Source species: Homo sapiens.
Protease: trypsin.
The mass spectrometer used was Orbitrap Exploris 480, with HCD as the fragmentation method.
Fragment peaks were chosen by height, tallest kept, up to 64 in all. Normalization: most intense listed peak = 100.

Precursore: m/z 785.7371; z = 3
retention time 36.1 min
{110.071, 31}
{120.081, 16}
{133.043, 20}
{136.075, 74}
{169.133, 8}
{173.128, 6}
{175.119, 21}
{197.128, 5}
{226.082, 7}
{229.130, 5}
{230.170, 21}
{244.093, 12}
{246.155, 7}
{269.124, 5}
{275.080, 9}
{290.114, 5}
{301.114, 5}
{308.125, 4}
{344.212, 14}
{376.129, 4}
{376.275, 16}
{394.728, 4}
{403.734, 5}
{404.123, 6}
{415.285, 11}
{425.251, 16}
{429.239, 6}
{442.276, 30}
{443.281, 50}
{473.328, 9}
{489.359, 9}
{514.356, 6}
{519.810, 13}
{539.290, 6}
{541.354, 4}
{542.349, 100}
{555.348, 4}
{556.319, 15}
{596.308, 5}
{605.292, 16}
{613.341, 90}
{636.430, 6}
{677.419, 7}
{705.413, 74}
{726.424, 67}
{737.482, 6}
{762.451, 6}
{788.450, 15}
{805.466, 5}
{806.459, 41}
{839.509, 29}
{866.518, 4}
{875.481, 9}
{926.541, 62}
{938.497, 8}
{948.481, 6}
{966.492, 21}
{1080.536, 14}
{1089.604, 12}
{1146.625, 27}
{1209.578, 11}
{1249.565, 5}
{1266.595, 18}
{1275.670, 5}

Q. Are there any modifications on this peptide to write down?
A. The answer is yes: a TMT 6/10/11-plex tag on the N-terminus and carbamidomethylation on C6.

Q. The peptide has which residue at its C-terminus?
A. R = arginine.

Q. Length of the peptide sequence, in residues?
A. Length: 19 residues.

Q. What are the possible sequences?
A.
- (tmt)-NVVYTC(cam)NEGYSLIGNPVAR - 99%

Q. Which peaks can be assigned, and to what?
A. 175.119 y1; 246.155 y2; 442.276 y4; 556.319 y5; 613.341 y6; 726.424 y7; 839.509 y8; 926.541 y9; 1089.604 y10; 1146.625 y11; 1275.670 y12; 605.292 y16+++; 344.212 b1; 443.281 b2; 542.349 b3; 705.413 b4; 806.459 b5; 966.492 b6; 1080.536 b7; 1209.578 b8; 1266.595 b9; 229.130 y2-NH3; 425.251 y4-NH3; 539.290 y5-NH3; 596.308 y6-NH3; 788.450 b5-H2O; 948.481 b6-H2O; 1249.565 b9-NH3; 415.285 a2; 514.356 a3; 677.419 a4; 938.497 a6; 169.133 internal PV-CO; 197.128 internal PV; 226.082 internal NE-H2O; 244.093 internal NE; 269.124 internal GNP; 275.080 internal C(cam)N; 290.114 internal GYS-H2O; 301.114 internal NEG; 308.125 internal GYS; 376.129 internal TC(cam)N; 404.123 internal C(cam)NE; 133.043 immonium C(cam); 136.075 immonium Y; 230.170 whole tag